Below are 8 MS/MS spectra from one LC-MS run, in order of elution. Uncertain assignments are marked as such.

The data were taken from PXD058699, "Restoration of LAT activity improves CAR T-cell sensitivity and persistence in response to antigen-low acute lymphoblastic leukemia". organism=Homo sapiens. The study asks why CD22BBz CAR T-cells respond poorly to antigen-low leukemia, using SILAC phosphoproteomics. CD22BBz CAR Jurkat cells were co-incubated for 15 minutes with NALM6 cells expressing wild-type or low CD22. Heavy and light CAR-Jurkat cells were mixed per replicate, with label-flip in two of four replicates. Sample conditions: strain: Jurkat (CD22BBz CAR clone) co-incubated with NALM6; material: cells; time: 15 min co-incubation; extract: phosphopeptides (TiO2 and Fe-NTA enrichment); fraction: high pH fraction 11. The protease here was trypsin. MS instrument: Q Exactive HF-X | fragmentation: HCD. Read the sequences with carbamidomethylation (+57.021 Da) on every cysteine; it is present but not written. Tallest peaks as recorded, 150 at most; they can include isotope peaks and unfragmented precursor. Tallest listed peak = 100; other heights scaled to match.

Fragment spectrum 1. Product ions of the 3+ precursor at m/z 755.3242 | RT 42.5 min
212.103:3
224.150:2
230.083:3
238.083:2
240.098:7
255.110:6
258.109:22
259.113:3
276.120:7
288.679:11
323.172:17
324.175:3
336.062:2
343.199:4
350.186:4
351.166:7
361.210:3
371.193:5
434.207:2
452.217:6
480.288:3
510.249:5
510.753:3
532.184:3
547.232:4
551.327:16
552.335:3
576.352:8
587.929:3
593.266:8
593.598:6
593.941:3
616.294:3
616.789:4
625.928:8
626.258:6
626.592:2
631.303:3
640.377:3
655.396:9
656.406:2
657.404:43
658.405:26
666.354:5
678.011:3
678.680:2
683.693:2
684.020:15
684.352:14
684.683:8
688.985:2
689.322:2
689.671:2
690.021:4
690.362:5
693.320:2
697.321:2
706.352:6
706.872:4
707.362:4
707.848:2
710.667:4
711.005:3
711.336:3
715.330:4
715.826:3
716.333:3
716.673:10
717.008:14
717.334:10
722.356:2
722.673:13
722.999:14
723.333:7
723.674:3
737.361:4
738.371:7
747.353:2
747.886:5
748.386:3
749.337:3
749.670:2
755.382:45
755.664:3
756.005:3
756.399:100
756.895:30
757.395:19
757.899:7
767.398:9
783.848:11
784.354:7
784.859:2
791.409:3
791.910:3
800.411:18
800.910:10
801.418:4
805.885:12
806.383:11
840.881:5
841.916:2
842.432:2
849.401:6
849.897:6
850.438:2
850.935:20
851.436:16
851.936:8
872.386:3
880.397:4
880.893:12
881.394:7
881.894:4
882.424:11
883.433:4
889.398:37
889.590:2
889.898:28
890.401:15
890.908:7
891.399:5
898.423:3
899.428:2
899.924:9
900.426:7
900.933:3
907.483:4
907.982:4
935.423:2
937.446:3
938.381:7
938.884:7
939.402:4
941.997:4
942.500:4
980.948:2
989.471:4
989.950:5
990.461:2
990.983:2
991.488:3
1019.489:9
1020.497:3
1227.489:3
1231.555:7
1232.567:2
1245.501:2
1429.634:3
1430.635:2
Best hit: TSSLPNHS[+79.9663]EPDHDTDAGLER[+6.0201]
How sure: very high, 99%
Alternative assignments: none in contention
Error: +1.0 ppm
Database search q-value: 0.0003
Source protein: Protein virilizer homolog (VIRMA, Q69YN4)
Order not shown by the fragments: T1-S3, P5-H7, S8-E9, P10-D11, G17-R20
Annotated peaks:
480.288: y4
551.327: y5
666.354: y6
767.398: y7
882.424: y8
1019.489: y9
510.249: y9++
1231.555: y11
616.294: y11++
938.381: y16++
276.120: b3
737.361: b7
1245.501: b11
1429.634: y13-H3PO4
715.330: y13-H3PO4++
783.848: y14-H3PO4++
840.881: y15-H3PO4++
889.398: y16-H3PO4++
989.471: y18-H3PO4++
258.109: b3-H2O
371.193: b4-H2O
935.423: b9-H3PO4
1227.489: b11-H2O
722.673: precursor-H3PO4+++
259.113: b3-H2O iso1
510.753: y9++ iso1
552.335: y5 iso1
715.826: y13-H3PO4++ iso1
716.333: y13-H3PO4++ iso2
784.354: y14-H3PO4++ iso1
784.859: y14-H3PO4++ iso2
883.433: y8 iso1
889.898: y16-H3PO4++ iso1
890.401: y16-H3PO4++ iso2
890.908: y16-H3PO4++ iso3
938.884: y16++ iso1
1020.497: y9 iso1
1232.567: y11 iso1
1430.635: y13-H3PO4 iso1

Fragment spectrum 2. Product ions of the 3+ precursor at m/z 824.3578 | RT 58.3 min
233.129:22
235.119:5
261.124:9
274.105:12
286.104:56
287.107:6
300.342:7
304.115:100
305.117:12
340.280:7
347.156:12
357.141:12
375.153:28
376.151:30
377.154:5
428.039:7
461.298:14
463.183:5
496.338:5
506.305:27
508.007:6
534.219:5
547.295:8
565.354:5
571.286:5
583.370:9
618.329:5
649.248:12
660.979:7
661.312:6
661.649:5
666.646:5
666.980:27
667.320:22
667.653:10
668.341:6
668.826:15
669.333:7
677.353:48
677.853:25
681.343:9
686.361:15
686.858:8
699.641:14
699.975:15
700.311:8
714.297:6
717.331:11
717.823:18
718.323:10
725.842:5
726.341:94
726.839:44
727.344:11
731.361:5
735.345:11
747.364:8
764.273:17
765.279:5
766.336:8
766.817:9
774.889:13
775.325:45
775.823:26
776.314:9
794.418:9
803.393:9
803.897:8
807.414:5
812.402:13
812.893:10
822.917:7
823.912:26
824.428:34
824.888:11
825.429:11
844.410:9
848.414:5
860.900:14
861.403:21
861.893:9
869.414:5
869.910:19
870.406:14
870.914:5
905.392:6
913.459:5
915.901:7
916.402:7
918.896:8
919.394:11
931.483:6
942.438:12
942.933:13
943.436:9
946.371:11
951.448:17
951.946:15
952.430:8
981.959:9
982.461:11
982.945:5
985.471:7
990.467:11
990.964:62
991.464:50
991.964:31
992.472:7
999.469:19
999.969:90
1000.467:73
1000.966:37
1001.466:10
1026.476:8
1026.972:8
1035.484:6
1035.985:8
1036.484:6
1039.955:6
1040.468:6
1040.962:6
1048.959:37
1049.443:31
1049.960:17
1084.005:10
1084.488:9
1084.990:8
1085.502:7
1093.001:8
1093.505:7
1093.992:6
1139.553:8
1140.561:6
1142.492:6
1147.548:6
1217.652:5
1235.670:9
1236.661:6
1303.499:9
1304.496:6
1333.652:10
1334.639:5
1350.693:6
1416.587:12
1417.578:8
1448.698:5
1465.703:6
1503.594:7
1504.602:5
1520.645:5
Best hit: TSDAPYDSADDWSEHISSS[+79.9663]GK[+4.0251]K[+4.0251]
How sure: low, 40%
Alternative assignments: TSDAPYDSADDWSEHISS[+79.9663]SGK[+4.0251]K[+4.0251] [very low, 35%]; TSDAPYDSADDWSEHIS[+79.9663]SSGK[+4.0251]K[+4.0251] [very low, 20%]
Source protein: WW domain-containing adapter protein with coiled-coil (WAC, Q9BTA9)
Annotated peaks (best match):
340.280: y3
681.343: y6
794.418: y7
931.483: y8
1147.548: y10
1333.652: y11
861.403: y15++
918.896: y16++
1048.959: y18++
1084.488: y19++
304.115: b3
375.153: b4
496.338: y5-H3PO4
583.370: y6-H3PO4
913.459: y8-H2O
1235.670: y11-H3PO4
618.329: y11-H3PO4++
1350.693: y12-H3PO4
1465.703: y13-H3PO4
812.402: y15-H3PO4++
869.910: y16-H3PO4++
951.448: y17-H3PO4++
999.969: y18-H3PO4++
1039.955: y18-H2O++
1035.484: y19-H3PO4++
1093.001: y20-H3PO4++
286.104: b3-H2O
357.141: b4-H2O
347.156: a4
274.105: internal SDA
376.151: internal PYD
463.183: internal PYDS
534.219: internal PYDSA
649.248: internal PYDSAD
287.107: b3-H2O iso1
305.117: b3 iso1
377.154: internal PYD iso1
870.406: y16-H3PO4++ iso1
870.914: y16-H3PO4++ iso2
919.394: y16++ iso1
951.946: y17-H3PO4++ iso1
1000.467: y18-H3PO4++ iso1
1000.966: y18-H3PO4++ iso2
1001.466: y18-H3PO4++ iso3
1035.985: y19-H3PO4++ iso1
1036.484: y19-H3PO4++ iso2
1084.990: y19++ iso1
1093.505: y20-H3PO4++ iso1

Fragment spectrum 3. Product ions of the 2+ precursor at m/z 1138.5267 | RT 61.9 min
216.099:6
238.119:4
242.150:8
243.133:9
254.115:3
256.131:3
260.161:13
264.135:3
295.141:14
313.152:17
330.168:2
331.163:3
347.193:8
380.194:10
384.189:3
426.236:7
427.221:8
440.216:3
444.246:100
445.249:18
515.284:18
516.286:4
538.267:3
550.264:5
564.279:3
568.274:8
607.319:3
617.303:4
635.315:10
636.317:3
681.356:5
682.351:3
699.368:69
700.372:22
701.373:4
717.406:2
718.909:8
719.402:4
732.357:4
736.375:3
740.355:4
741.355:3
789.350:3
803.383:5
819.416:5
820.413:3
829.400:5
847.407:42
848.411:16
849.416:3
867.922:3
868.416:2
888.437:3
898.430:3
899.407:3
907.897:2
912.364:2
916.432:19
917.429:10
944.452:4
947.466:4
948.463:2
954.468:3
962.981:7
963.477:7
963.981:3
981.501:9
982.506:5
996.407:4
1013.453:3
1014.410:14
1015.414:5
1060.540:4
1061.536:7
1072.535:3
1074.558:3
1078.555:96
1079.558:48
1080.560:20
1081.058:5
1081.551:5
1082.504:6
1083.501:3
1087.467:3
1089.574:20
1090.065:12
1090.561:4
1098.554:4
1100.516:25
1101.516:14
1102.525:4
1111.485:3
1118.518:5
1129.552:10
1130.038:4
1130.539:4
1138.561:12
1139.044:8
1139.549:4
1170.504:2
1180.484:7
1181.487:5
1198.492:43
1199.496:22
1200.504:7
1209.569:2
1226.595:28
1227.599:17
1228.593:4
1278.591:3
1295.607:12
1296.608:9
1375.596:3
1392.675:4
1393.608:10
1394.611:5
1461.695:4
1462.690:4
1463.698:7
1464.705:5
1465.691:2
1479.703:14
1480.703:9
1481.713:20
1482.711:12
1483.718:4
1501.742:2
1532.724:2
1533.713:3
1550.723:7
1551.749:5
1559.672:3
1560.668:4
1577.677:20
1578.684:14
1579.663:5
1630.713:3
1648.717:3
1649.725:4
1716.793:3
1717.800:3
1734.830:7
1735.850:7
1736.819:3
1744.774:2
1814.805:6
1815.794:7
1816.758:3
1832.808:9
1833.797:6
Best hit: S[+79.9663]PSPPTQHTGQPPGQPSAPSQL
How sure: low, 50%
Alternative assignments: SPS[+79.9663]PPTQHTGQPPGQPSAPSQL [very low, 35%]
Source protein: Rho GTPase-activating protein 17 (ARHGAP17, Q68EM7)
Annotated peaks (best match):
260.161: y2
347.193: y3
444.246: y4
515.284: y5
699.368: y7
981.501: y10
1078.555: y11
1501.742: y15
962.981: y19++
912.364: b8
1198.492: b11
1577.677: b15
789.350: b15++
1832.808: b18
242.150: y2-H2O
243.133: y2-NH3
330.168: y3-NH3
426.236: y4-H2O
427.221: y4-NH3
681.356: y7-H2O
1060.540: y11-H2O
1061.536: y11-NH3
954.468: y19-NH3++
254.115: b3-H3PO4
1100.516: b11-H3PO4
1180.484: b11-H2O
1479.703: b15-H3PO4
1559.672: b15-H2O
740.355: b15-H3PO4++
1734.830: b18-H3PO4
1814.805: b18-H2O
867.922: b18-H3PO4++
907.897: b18-H2O++
1170.504: a11
216.099: internal SQ
238.119: internal PSA-H2O
256.131: internal PSA
295.141: internal QPS-H2O
313.152: internal QPS
380.194: internal GQPP
384.189: internal TGQP
440.216: internal PSAPS
538.267: internal PGQPSA
564.279: internal PPGQPS
568.274: internal PSAPSQ
445.249: y4 iso1
516.286: y5 iso1
700.372: y7 iso1
701.373: y7 iso2
963.477: y19++ iso1
963.981: y19++ iso2
982.506: y10 iso1
1079.558: y11 iso1
1080.560: y11 iso2
1101.516: b11-H3PO4 iso1
1102.525: b11-H3PO4 iso2
1181.487: b11-H2O iso1
1199.496: b11 iso1
1200.504: b11 iso2
1480.703: b15-H3PO4 iso1
1560.668: b15-H2O iso1
1578.684: b15 iso1
1815.794: b18-H2O iso1
1833.797: b18 iso1

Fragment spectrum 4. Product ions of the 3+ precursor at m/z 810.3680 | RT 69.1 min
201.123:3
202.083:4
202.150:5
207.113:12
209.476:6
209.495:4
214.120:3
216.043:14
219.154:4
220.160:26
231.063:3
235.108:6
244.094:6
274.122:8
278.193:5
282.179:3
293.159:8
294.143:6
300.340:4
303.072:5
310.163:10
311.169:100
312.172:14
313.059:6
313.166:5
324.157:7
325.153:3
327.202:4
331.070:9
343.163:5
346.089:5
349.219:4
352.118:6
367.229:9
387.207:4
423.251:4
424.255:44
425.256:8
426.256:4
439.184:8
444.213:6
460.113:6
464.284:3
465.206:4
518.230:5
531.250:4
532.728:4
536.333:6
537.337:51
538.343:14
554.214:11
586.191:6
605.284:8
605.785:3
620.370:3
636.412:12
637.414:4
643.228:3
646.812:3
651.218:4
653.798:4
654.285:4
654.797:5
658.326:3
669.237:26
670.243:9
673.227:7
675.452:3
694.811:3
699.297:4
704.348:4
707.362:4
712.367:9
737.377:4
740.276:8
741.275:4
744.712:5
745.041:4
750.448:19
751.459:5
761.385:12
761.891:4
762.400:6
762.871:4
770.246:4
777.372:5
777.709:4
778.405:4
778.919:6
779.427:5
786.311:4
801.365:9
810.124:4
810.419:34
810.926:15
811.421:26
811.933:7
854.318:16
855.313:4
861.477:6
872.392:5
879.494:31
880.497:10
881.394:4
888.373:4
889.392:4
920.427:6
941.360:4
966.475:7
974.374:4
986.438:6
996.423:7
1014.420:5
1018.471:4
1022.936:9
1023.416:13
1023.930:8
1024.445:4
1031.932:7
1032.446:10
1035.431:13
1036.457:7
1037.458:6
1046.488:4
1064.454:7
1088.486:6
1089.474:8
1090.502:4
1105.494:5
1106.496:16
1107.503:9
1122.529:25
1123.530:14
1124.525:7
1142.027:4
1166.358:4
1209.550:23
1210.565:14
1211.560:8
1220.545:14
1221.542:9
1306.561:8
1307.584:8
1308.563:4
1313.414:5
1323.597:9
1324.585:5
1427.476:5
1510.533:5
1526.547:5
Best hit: FSK[+4.0251]PPEDDDANSY[+79.9663]ENVLICK[+4.0251]
How sure: very high, 99%
Alternative assignments: none in contention
Error: +3.1 ppm
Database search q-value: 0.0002
Source protein: Linker for activation of T-cells family member 2 (LAT2, Q9GZY6)
Order not shown by the fragments: F1-S2, P5-D8, C19-K20
Annotated peaks:
311.169: y2
424.255: y3
537.337: y4
636.412: y5
750.448: y6
879.494: y7
1122.529: y8
1209.550: y9
605.284: y9++
1323.597: y10
1031.932: y17++
235.108: b2
367.229: b3
464.284: b4
920.427: b8
518.230: b9++
1106.496: b10
1220.545: b11
1307.584: b12
654.285: b12++
293.159: y2-H2O
294.143: y2-NH3
861.477: y7-H2O
1105.494: y8-NH3
1306.561: y10-NH3
653.798: y10-NH3++
1022.936: y17-H2O++
1023.416: y17-NH3++
349.219: b3-H2O
1088.486: b10-H2O
1089.474: b10-NH3
207.113: a2
202.083: internal NS
202.150: internal SK[+4.0251]-H2O
214.120: internal NV
220.160: internal SK[+4.0251]
231.063: internal DD
244.094: internal EN
274.122: internal IC
303.072: internal SY[+79.9663]-CO
313.059: internal SY[+79.9663]-H2O
324.157: internal PPE
325.153: internal ENV-H2O
327.202: internal NVL
331.070: internal SY[+79.9663]
343.163: internal ENV
346.089: internal DDD
387.207: internal LIC
439.184: internal PPED
460.113: internal SY[+79.9663]E
554.214: internal PPEDD
586.191: internal Y[+79.9663]ENV
669.237: internal PPEDDD
216.043: imm(Y(ph))
312.172: y2 iso1
425.256: y3 iso1
426.256: y3 iso2
538.343: y4 iso1
605.785: y9++ iso1
637.414: y5 iso1
670.243: internal PPEDDD iso1
751.459: y6 iso1
880.497: y7 iso1
1107.503: b10 iso1
1123.530: y8 iso1
1124.525: y8 iso2
1221.542: b11 iso1

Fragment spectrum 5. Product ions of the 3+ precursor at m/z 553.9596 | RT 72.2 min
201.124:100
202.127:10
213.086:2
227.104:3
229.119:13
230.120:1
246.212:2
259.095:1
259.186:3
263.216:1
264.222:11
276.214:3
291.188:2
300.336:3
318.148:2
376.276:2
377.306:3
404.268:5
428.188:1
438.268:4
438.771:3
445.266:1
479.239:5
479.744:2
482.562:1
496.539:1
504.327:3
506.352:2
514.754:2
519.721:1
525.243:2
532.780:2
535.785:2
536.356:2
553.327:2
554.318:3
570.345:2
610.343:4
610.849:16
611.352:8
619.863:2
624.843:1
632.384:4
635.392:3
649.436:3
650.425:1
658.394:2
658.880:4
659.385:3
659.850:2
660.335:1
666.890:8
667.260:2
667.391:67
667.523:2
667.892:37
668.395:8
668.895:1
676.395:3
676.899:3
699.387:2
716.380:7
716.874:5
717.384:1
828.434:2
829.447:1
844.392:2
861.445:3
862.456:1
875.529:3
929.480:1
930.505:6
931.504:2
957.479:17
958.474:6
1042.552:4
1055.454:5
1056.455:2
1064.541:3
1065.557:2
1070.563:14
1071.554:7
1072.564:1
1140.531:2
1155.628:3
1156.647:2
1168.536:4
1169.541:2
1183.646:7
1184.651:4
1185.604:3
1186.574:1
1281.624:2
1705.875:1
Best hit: DIIR[+6.0201]QPS[+79.9663]EEEIIK[+4.0251]
How sure: very high, 99%
Alternative assignments: none in contention
Error: +2.7 ppm
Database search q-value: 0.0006
Source protein: Astrocytic phosphoprotein PEA-15 (PEA15, Q15121)
Order not shown by the fragments: D1-I2, I3-R4, P6-E8, I12-K13
Annotated peaks:
264.222: y2
377.306: y3
506.352: y4
635.392: y5
514.754: y8++
716.380: y11++
229.119: b2
504.327: b4
632.384: b5
246.212: y2-H2O
930.505: y8-H3PO4
610.849: y10-H3PO4++
667.391: y11-H3PO4++
1185.604: b10-H3PO4
201.124: a2
259.095: internal EE
276.214: internal IR[+6.0201]
291.188: internal R[+6.0201]Q
202.127: a2 iso1
230.120: b2 iso1
611.352: y10-H3PO4++ iso1
667.892: y11-H3PO4++ iso1
668.395: y11-H3PO4++ iso2
668.895: y11-H3PO4++ iso3
931.504: y8-H3PO4 iso1

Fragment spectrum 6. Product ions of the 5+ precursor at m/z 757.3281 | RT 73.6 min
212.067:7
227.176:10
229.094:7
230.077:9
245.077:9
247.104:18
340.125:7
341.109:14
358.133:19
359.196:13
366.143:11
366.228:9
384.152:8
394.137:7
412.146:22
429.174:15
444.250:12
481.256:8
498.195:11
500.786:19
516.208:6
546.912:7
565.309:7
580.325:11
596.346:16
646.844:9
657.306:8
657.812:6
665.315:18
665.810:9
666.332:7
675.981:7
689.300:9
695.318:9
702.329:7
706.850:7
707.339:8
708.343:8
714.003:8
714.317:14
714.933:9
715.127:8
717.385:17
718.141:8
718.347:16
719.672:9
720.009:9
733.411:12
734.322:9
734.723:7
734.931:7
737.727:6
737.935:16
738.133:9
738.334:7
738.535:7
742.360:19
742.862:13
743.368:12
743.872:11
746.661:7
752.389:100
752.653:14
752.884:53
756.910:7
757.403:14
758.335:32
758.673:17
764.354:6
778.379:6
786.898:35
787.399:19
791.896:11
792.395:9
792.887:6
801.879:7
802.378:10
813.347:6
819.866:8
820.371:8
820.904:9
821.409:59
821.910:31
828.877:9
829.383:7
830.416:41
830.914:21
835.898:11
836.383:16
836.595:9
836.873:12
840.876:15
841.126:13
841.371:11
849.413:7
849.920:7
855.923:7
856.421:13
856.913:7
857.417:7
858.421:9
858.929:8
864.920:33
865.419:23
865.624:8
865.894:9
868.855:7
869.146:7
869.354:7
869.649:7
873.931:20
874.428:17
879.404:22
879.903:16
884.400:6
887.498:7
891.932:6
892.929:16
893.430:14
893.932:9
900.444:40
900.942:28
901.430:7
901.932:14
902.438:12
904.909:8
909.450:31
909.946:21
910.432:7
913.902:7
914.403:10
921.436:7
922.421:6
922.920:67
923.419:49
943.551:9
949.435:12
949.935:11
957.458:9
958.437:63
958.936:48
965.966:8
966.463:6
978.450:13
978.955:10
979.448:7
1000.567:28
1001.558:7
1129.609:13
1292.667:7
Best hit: ILDELDK[+4.0251]DDSTHESLSQES[+79.9663]ES[+79.9663]EEDGIHVDSQK[+4.0251]
How sure: moderate, 70%
Alternative assignments: ILDELDK[+4.0251]DDSTHESLS[+79.9663]QESES[+79.9663]EEDGIHVDSQK[+4.0251] [very low, 15%]
Source protein: RNA polymerase II-associated protein 3 (RPAP3, Q9H6T3)
Annotated peaks (best match):
366.228: y3
481.256: y4
580.325: y5
717.385: y6
359.196: y6++
887.498: y8
444.250: y8++
227.176: b2
801.879: b14++
858.421: b15++
901.932: b16++
965.966: b17++
665.315: y12-H3PO4++
849.413: b15-H2O++
892.929: b16-H2O++
957.458: b17-NH3++
737.727: precursor-H3PO4^5
665.810: y12-H3PO4++ iso1
737.935: precursor-H3PO4^5 iso1
738.133: precursor-H3PO4^5 iso2
738.334: precursor-H3PO4^5 iso3
802.378: b14++ iso1
849.920: b15-H2O++ iso1
858.929: b15++ iso1
893.430: b16-H2O++ iso1
893.932: b16-H2O++ iso2
902.438: b16++ iso1
966.463: b17++ iso1

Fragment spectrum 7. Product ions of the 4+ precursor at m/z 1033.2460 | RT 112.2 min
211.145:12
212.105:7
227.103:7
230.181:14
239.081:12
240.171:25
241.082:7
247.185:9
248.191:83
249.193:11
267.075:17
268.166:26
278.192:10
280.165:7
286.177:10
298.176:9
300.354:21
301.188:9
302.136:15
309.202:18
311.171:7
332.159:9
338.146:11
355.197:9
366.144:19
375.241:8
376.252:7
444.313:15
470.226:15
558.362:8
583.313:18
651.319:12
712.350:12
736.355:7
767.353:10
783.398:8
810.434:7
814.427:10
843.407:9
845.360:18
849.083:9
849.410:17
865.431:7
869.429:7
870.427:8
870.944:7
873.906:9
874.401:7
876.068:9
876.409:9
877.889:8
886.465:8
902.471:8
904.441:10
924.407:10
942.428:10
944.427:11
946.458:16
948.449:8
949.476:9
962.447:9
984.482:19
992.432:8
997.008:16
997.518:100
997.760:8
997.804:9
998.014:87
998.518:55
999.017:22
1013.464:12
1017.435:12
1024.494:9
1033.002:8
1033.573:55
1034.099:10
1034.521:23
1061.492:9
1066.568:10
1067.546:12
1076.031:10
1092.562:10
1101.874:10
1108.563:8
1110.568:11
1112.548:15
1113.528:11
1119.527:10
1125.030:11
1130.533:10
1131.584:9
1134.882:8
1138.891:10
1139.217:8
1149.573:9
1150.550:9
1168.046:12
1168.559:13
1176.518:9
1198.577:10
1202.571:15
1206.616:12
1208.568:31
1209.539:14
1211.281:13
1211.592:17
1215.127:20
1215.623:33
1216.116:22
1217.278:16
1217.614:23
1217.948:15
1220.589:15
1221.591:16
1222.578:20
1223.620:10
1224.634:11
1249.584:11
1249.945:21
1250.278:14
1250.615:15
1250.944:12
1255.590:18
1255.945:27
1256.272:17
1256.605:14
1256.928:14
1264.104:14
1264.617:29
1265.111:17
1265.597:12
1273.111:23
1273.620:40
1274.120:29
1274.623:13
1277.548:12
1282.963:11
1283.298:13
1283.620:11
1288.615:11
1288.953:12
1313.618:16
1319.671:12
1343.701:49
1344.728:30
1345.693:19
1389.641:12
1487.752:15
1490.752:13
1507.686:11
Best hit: S[+79.9663]VVSDLEADDVK[+4.0251]GSVPLSSS[+79.9663]PPATHFPDETEITNPVPK[+4.0251]
How sure: low, 55%
Alternative assignments: S[+79.9663]VVSDLEADDVK[+4.0251]GSVPLS[+79.9663]SSPPATHFPDETEITNPVPK[+4.0251] [very low, 20%]; S[+79.9663]VVSDLEADDVK[+4.0251]GSVPLSS[+79.9663]SPPATHFPDETEITNPVPK[+4.0251] [very low, 10%]
Source protein: DNA topoisomerase 2-alpha (TOP2A, P11388)
Annotated peaks (best match):
248.191: y2
444.313: y4
558.362: y5
1343.701: y12
1490.752: y13
814.427: y14++
997.518: y18++
1168.046: y21++
1273.111: y23++
849.083: y23+++
1150.550: y32+++
1255.590: y35+++
1288.615: y36+++
267.075: b2
366.144: b3
230.181: y2-H2O
1264.104: y23-H2O++
1264.617: y23-NH3++
1345.693: y26-H3PO4++
268.166: b3-H3PO4
355.197: b4-H3PO4
470.226: b5-H3PO4
583.313: b6-H3PO4
712.350: b7-H3PO4
783.398: b8-H3PO4
1013.464: b10-H3PO4
651.319: b13-H3PO4++
1487.752: b15-H3PO4
239.081: a2
338.146: a3
280.165: internal PLS-H2O
286.177: internal VVS
298.176: internal PLS
302.136: internal VSD
311.171: internal NPV
376.252: internal VK[+4.0251]GS
249.193: y2 iso1
849.410: y23+++ iso1
998.014: y18++ iso1
998.518: y18++ iso2
999.017: y18++ iso3
1265.111: y23-NH3++ iso1
1273.620: y23++ iso1
1274.120: y23++ iso2
1274.623: y23++ iso3
1288.953: y36+++ iso1

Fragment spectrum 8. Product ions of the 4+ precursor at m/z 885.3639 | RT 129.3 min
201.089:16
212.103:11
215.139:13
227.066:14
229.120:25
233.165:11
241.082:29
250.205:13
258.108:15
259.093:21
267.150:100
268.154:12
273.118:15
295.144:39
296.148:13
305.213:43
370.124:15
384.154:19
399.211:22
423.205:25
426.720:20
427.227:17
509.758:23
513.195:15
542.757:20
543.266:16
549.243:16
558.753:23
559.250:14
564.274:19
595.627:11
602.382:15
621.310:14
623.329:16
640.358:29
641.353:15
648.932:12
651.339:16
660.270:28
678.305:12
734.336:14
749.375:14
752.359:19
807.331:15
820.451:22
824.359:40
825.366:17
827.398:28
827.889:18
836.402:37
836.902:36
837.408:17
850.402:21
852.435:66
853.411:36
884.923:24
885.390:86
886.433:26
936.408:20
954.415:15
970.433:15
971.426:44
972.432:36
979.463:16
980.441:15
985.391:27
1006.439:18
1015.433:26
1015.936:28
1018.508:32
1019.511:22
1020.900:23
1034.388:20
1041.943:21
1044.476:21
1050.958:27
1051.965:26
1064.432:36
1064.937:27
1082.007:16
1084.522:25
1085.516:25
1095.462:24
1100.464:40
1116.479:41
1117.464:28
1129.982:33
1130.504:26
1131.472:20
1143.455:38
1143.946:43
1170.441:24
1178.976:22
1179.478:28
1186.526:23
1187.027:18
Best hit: FFQGSQEFLASASASAERS[+79.9663]CT[+79.9663]PS[+79.9663]PDQISHR
How sure: very low, 35%
Alternative assignments: FFQGSQEFLASASAS[+79.9663]AERSCT[+79.9663]PS[+79.9663]PDQISHR [very low, 25%]; FFQGSQEFLASASAS[+79.9663]AERS[+79.9663]CTPS[+79.9663]PDQISHR [very low, 25%]
Source protein: Zinc finger CCCH-type antiviral protein 1 (ZC3HAV1, Q7Z2W4)
Annotated peaks (best match):
399.211: y3
640.358: y5
852.435: y7
426.720: y7++
1116.479: y9
558.753: y9++
1034.388: y16++
295.144: b2
423.205: b3
824.359: b7
971.426: b8
1084.522: b9
623.329: y5-NH3
1018.508: y9-H3PO4
509.758: y9-H3PO4++
985.391: y16-H3PO4++
1020.900: y17-H3PO4++
1064.432: y18-H3PO4++
1143.455: y20-H3PO4++
1178.976: y21-H3PO4++
549.243: b5-H2O
807.331: b7-NH3
954.415: b8-NH3
267.150: a2
201.089: internal AE
258.108: internal QE
273.118: internal QGS
268.154: a2 iso1
296.148: b2 iso1
559.250: y9++ iso1
825.366: b7 iso1
972.432: b8 iso1
1019.511: y9-H3PO4 iso1
1064.937: y18-H3PO4++ iso1
1179.478: y21-H3PO4++ iso1